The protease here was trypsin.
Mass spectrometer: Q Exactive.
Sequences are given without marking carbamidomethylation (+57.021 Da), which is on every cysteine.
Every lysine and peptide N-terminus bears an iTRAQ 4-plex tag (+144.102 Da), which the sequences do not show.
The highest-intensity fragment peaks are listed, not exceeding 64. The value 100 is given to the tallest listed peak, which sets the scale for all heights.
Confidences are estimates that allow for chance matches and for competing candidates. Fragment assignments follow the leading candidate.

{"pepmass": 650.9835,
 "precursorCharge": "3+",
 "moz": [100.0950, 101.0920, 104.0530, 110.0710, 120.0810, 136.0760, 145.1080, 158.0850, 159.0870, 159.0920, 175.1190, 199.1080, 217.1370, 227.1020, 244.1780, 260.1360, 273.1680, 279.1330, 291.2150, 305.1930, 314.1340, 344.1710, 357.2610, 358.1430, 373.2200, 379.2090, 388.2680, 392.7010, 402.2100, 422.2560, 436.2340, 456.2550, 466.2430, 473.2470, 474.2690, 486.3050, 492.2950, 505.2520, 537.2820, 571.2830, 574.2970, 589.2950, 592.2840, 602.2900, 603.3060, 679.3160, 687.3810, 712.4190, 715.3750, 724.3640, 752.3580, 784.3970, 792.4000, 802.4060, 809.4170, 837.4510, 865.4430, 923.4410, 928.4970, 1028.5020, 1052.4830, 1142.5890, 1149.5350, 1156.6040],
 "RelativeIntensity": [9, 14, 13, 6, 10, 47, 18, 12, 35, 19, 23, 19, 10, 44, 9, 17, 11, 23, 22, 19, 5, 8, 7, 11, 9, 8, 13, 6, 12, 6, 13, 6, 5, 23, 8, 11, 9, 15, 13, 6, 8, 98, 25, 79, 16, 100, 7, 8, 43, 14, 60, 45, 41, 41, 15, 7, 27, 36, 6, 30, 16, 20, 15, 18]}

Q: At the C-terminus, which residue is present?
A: R, that is, arginine.

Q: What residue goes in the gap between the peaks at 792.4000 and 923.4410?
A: They sit 131.0410 apart, and that matches methionine (M) (residue mass 131.0405).

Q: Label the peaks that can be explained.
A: 175.1190 is y1+; 505.2520 is y4+; 592.2840 is y5+; 679.3160 is y6+; 792.4000 is y7+; 923.4410 is y8+; 1052.4830 is y9+; 1149.5350 is y10+; 273.1680 is b1+; 402.2100 is b2+; 473.2470 is b3+; 602.2900 is b4+; 715.3750 is b5+; 802.4060 is b6+; 1028.5020 is b8+; 344.1710 is y2-NH3+; 784.3970 is b6-H2O+; 574.2970 is a4+; 687.3810 is a5+; 199.1080 is int(PE-CO); 227.1020 is int(PE); 314.1340 is int(SPE); 358.1430 is int(PEM); 104.0530 is imm M; 159.0920 is imm W; 145.1080 is cleaved tag

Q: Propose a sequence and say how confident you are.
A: QEAELSPEMISSGSWR
Assignment confidence: high

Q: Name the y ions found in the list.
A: y1, y4, y5, y6, y7, y8, y9 and y10.

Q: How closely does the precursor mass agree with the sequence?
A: Taking 650.9831 as the calculated m/z, the error equals +0.6 ppm.

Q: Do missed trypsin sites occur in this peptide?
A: Count: 0.

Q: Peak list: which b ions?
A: b1, b2, b3, b4, b5, b6 and b8.